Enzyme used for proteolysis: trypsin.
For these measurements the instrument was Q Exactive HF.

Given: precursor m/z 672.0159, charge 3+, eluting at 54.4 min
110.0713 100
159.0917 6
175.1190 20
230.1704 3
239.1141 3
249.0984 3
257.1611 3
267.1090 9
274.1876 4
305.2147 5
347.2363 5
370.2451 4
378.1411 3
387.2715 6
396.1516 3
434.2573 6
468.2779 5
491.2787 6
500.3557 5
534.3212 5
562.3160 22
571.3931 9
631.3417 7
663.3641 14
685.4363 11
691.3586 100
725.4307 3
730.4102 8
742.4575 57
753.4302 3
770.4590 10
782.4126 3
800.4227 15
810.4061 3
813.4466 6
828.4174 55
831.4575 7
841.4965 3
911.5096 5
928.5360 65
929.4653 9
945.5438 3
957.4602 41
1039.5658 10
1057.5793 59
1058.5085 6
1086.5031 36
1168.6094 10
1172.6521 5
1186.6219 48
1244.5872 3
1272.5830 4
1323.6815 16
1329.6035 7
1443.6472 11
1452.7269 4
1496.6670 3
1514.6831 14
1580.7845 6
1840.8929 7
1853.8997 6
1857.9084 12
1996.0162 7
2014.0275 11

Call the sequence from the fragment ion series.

Precursor at m/z 672.0159 and 3+, hence neutral mass 2013.026 Da.

From the C-terminus, the y series, with water plus one proton (19.018) as its origin:
y1 175.1190: +156.1012 = R
y2 274.1876: +99.0686 = V
y3 387.2715: +113.0839 = L/I
y4 500.3557: +113.0842 = L/I
y5 571.3931: +71.0374 = A
y6 685.4363: +114.0432 = N
y7 742.4575: +57.0212 = G
y8 928.5360: +186.0785 = W
y9 1057.5793: +129.0433 = E
y10 1186.6219: +129.0426 = E
y11 1323.6815: +137.0596 = H
y12 1452.7269: +129.0454 = E
y ion 1580.7845: +128.0576 = a gap that could be Q, or A + G
Interval from the last y ion to the full peptide (MH+): 433.25 = E with the terminal +304.21

Reading from the N-terminal end, the b series starts at a proton (1.007):
b1 434.2573: +433.2500 = E with the terminal +304.21
b2 491.2787: +57.0214 = G
b3 562.3160: +71.0373 = A
b4 691.3586: +129.0426 = E
b5 828.4174: +137.0588 = H
b6 957.4602: +129.0428 = E
b7 1086.5031: +129.0429 = E
b8 1272.5830: +186.0799 = W
b9 1329.6035: +57.0205 = G
b10 1443.6472: +114.0437 = N
b11 1514.6831: +71.0359 = A

The matching peptide is (tmtpro)-EGAEHEEWGNAILVR; 2013.024 Da is its calculated mass. The mass differences alone cannot distinguish L from I.

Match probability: 99%
Matched peaks: 110.0713 is H immonium; 159.0917 is W immonium; 175.1190 is y1; 239.1141 is int(EH-CO); 249.0984 is int(EH-H2O); 257.1611 is y2-NH3; 267.1090 is int(EH); 274.1876 is y2; 305.2147 is intact tag; 370.2451 is y3-NH3; 378.1411 is int(EHE-H2O); 387.2715 is y3; 396.1516 is int(EHE); 434.2573 is b1; 491.2787 is b2; 500.3557 is y4; 534.3212 is a3; 562.3160 is b3; 571.3931 is y5; 663.3641 is a4; 685.4363 is y6; 691.3586 is b4; 725.4307 is y7-NH3; 742.4575 is y7; 800.4227 is a5; 810.4061 is b5-H2O; 828.4174 is b5; 911.5096 is y8-NH3; 928.5360 is y8; 929.4653 is a6; 957.4602 is b6; 1039.5658 is y9-H2O; 1057.5793 is y9; 1058.5085 is a7; 1086.5031 is b7; 1168.6094 is y10-H2O; 1186.6219 is y10; 1244.5872 is a8; 1272.5830 is b8; 1323.6815 is y11; 1329.6035 is b9; 1443.6472 is b10; 1452.7269 is y12; 1496.6670 is b11-H2O; 1514.6831 is b11; 1580.7845 is y14; 2014.0275 is prec